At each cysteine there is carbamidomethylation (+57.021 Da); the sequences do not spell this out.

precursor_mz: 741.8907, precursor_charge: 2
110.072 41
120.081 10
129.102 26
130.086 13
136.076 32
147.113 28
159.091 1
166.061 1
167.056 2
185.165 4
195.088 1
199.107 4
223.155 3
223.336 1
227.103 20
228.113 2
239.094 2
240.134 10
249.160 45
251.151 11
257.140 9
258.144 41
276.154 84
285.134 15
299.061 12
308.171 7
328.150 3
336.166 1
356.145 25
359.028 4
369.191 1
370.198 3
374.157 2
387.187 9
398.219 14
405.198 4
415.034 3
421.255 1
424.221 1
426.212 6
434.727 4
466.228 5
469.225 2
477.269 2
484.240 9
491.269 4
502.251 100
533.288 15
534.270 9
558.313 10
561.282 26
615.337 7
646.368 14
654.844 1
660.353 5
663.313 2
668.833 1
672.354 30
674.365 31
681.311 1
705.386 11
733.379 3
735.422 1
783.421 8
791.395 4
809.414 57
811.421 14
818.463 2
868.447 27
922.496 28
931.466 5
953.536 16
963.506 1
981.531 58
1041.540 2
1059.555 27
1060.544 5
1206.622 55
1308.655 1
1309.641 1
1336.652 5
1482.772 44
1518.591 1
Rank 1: YLFHLHGLPEEK
Probability: 99%
PTMs: none
Calculated mass: 1481.7667 Da
Precursor mass error: +0.1 ppm
Intensity explained: 89%
Stretches of unproven order: none
Interpreted peaks: {"imm(H)": 110.07, "imm(F)": 120.08, "y1-H2O": 129.10, "y1-NH3": 130.09, "imm(Y)": 136.08, "y1": 147.11, "HG internal": 195.09, "PE-CO internal": 199.11, "HL-CO internal": 223.16, "PE internal": 227.10, "a2": 249.16, "HL internal": 251.15, "FH-CO internal": 257.14, "y2-H2O": 258.14, "y2": 276.15, "FH internal": 285.13, "LHG internal": 308.17, "PEE internal": 356.15, "y3-H2O": 387.19, "LFH internal": 398.22, "y3": 405.20, "LHGL internal": 421.26, "b3": 424.22, "b7++": 434.73, "LPEE internal": 469.23, "y4-H2O": 484.24, "b8++": 491.27, "y4": 502.25, "a4": 533.29, "b4": 561.28, "y5": 615.34, "a5": 646.37, "y11++": 660.35, "b11++": 668.83, "y6": 672.35, "b5": 674.37, "parent-NH3++": 733.38, "y7-H2O": 791.40, "y7": 809.41, "b6": 811.42, "b7": 868.45, "y8": 922.50, "a8": 953.54, "b8-H2O": 963.51, "b8": 981.53, "y9-H2O": 1041.54, "y9": 1059.56, "y10": 1206.62, "b11": 1336.65, "parent": 1482.77}

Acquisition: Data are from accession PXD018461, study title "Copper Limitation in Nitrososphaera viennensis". Species sampled: Nitrososphaera viennensis EN76. The proteins had been digested by trypsin. Instrument of acquisition: Q Exactive Plus. The peak lists were processed by MaxQuant, which moves fragments of known charge to their 1+ m/z.